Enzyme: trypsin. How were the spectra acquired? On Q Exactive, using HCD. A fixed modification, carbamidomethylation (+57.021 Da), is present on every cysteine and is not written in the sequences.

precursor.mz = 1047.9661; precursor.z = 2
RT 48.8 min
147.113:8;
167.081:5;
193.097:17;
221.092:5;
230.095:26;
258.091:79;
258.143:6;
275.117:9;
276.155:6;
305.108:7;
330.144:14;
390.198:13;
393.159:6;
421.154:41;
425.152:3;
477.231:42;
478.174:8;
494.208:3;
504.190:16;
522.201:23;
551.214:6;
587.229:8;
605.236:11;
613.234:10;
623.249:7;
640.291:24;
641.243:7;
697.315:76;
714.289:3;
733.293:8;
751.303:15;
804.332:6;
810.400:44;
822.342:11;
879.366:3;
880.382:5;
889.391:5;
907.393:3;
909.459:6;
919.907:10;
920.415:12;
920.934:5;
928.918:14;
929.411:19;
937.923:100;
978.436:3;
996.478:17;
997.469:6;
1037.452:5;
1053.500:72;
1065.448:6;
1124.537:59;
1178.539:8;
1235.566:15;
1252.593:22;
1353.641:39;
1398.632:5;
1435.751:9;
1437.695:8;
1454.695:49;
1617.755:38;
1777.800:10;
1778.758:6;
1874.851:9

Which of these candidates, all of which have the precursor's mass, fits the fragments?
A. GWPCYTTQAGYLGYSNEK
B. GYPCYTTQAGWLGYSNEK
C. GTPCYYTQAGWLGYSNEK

B, sequence GYPCYTTQAGWLGYSNEK. The b and y ions that match come to 9 for A, 21 for B and 14 for C.

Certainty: very high, 99%
Ions assigned: 147.113 is y1, 193.097 is a2, 221.092 is b2, 230.095 is internal PC-CO, 258.091 is internal PC, 258.143 is y2-H2O, 276.155 is y2, 390.198 is y3, 421.154 is internal YPC, 477.231 is y4, 478.174 is b4, 522.201 is internal PCYT, 623.249 is internal PCYTT, 640.291 is y5, 641.243 is b5, 697.315 is y6, 751.303 is internal PCYTTQ, 810.400 is y7, 880.382 is y15-H2O++, 889.391 is y15++, 928.918 is y16-H2O++, 929.411 is y16-NH3++, 937.923 is y16++, 996.478 is y8, 1053.500 is y9, 1124.537 is y10, 1235.566 is y11-NH3, 1252.593 is y11, 1353.641 is y12, 1454.695 is y13, 1617.755 is y14, 1777.800 is y15, 1874.851 is y16